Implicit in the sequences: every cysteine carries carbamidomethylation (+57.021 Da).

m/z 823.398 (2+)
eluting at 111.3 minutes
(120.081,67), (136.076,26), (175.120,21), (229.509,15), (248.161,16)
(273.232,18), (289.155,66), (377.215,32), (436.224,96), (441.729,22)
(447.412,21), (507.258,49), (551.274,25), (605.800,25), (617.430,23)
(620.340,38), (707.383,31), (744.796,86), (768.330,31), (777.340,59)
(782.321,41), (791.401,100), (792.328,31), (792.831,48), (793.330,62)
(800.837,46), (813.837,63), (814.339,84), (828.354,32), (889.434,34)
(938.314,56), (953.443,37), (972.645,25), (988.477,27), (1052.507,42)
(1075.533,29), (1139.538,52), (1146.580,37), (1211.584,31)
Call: [Formyl]-FLFASVM[Oxidation]ADKDTTR 0.85
Modified residues: formylation on the N-terminus and oxidation on M7
Elemental formula: C72H112N18O24S
Calculated mass: 1644.7818 Da
Bond coverage: 8 of 13
Observed mass: 1644.781 Da
Residues whose order the peaks leave open: F1-L2, M7-D9, K10-D11
Labelled peaks:
* 175.120 = y1
* 377.215 = y3
* 620.340 = y5
* 953.443 = y8
* 1052.507 = y9
* 1139.538 = y10
* 605.800 = y11 2+
* 289.155 = b2
* 436.224 = b3
* 507.258 = b4
* 889.434 = y8-CH4SO
* 1146.580 = y11-CH4SO
* 791.401 = p-CH4SO 2+
* 120.081 = imm F

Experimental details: Conditions of this sample: organism: Homo sapiens; material: cell line lysate, R-catcher-enriched proteins; treatment: R-catcher pull-down (N-terminal arginylation binder); extract: whole-protein tryptic digest, high-pH RPLC fractionated; fraction: high-pH fraction 02. Protein digestion was performed with trypsin. For these measurements the instrument was Q Exactive and fragmentation was done by HCD.